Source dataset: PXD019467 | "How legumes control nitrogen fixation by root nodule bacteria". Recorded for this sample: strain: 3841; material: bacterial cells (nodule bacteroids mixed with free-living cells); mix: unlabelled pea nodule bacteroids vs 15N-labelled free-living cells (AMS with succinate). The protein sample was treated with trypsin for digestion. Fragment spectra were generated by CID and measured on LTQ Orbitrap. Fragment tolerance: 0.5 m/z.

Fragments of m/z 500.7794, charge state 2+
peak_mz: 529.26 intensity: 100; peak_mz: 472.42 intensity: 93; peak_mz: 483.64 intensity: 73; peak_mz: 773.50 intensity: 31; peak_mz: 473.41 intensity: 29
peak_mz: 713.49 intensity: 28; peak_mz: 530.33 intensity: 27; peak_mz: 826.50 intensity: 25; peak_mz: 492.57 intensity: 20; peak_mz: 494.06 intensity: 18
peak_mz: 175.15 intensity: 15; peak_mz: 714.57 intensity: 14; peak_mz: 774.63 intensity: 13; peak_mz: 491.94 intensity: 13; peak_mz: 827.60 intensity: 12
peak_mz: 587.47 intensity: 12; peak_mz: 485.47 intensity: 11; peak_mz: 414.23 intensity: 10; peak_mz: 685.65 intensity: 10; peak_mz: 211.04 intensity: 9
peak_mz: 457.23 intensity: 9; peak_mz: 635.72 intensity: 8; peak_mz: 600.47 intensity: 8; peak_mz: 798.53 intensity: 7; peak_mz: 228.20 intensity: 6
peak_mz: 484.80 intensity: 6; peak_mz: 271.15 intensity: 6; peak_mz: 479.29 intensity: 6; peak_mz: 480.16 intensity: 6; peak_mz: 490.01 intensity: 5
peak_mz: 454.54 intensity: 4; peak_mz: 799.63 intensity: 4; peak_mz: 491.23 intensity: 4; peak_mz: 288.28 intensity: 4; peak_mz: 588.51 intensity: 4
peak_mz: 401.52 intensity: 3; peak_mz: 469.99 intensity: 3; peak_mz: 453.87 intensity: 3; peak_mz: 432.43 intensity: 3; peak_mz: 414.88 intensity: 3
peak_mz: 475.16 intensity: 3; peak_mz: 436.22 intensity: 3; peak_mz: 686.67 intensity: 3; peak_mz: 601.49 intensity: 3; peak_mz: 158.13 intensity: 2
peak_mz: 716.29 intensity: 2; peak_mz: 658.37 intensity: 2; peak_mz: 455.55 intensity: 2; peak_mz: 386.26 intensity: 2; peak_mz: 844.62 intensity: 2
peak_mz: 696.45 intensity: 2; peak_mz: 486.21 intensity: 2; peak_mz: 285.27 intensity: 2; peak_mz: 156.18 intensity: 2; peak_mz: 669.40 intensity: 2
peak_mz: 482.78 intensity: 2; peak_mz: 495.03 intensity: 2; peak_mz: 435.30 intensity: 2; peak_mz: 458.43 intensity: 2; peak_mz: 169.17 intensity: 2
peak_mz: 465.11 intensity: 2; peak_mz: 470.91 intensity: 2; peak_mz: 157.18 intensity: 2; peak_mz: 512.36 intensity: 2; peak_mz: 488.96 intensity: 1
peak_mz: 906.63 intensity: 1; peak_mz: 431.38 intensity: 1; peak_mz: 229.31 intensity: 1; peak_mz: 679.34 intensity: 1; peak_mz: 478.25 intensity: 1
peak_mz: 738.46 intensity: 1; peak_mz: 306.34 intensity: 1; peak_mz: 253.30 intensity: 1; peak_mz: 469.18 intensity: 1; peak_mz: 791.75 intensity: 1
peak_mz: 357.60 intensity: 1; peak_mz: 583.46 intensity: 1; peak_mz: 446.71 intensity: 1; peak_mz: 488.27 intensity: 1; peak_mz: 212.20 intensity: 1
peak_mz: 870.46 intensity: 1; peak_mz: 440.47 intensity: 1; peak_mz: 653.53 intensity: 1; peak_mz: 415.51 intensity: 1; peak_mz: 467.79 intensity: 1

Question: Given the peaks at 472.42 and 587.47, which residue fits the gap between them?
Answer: Measured gap 115.05 versus residue mass 115.03: a match to aspartate (D).

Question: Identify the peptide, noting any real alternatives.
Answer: ARGEDAIIR (confident)

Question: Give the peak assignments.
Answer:
  158.13 y1-NH3+
  175.15 y1+
  211.04 b2-NH3+
  228.20 b2+
  271.15 y2-NH3+
  285.27 b3+
  288.28 y2+
  386.26 a4+
  414.23 b4+
  472.42 y4+
  473.41 y4+ isotope
  491.94 precursor-H2O++
  529.26 b5+
  530.33 b5+ isotope
  587.47 y5+
  588.51 y5+ isotope
  600.47 b6+
  601.49 b6+ isotope
  696.45 b7-NH3+
  713.49 b7+
  714.57 b7+ isotope
  773.50 y7+
  774.63 y7+ isotope
  798.53 a8+
  826.50 b8+
  827.60 b8+ isotope